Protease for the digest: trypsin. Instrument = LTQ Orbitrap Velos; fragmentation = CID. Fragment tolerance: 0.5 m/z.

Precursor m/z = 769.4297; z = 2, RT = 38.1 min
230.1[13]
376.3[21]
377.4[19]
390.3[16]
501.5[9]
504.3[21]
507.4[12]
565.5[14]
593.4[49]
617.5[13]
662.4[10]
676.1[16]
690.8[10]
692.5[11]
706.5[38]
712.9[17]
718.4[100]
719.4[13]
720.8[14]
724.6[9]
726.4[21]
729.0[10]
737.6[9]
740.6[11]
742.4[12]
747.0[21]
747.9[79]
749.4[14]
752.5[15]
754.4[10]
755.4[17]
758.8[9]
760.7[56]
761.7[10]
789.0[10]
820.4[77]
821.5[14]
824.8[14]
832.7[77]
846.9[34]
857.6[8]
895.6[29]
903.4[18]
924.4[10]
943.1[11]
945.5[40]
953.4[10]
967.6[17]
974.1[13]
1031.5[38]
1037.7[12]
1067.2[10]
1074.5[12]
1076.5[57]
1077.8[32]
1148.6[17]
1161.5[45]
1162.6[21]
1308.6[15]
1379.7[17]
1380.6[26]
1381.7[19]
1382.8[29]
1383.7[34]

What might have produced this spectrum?
(tmt)-FSEINPNMK(tmt) (0.99)

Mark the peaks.
376.3 -> y1, 507.4 -> y2, 718.4 -> y4, 832.7 -> y5, 945.5 -> y6, 1074.5 -> y7, 1161.5 -> y8, 593.4 -> b3, 706.5 -> b4, 820.4 -> b5, 1031.5 -> b7, 565.5 -> a3, 760.7 -> parent-H2O(2+), 719.4 -> y4 M+1, 821.5 -> b5 M+1

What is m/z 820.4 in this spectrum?
Peak m/z 820.4 -> b5: the first 5 residues (FSEIN), charge 1+.

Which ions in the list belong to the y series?
y1, y2, y4, y5, y6, y7 and y8.

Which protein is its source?
Adhesion G protein-coupled receptor E5 (Adgre5, Q9Z0M6), residues 706 to 714.